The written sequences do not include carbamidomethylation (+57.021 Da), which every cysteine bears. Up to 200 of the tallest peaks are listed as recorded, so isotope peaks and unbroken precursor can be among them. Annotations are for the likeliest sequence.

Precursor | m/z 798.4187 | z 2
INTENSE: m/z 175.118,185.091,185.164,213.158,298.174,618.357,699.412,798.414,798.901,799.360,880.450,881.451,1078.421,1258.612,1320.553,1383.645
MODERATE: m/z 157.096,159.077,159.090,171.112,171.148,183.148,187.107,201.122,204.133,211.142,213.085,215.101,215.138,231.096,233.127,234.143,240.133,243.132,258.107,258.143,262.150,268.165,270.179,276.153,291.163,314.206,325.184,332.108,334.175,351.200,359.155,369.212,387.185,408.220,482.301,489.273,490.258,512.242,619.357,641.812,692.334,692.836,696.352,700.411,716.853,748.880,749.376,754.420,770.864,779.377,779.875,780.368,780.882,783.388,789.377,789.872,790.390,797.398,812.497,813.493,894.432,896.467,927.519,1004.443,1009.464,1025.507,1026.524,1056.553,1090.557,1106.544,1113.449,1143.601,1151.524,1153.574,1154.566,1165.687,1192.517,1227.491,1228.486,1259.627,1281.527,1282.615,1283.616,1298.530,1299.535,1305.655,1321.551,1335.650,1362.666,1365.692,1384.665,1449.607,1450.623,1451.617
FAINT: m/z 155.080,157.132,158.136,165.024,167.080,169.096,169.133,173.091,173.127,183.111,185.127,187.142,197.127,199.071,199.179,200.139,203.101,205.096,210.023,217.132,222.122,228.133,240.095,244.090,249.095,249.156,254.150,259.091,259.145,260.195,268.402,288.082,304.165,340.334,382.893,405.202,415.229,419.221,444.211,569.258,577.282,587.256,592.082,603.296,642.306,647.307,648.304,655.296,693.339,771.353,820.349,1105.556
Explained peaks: no assignments
Sequence: not identified
Neutral mass: 1594.823 Da

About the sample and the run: The protease used was trypsin. Instrument used: Q Exactive. Fragmentation used: HCD.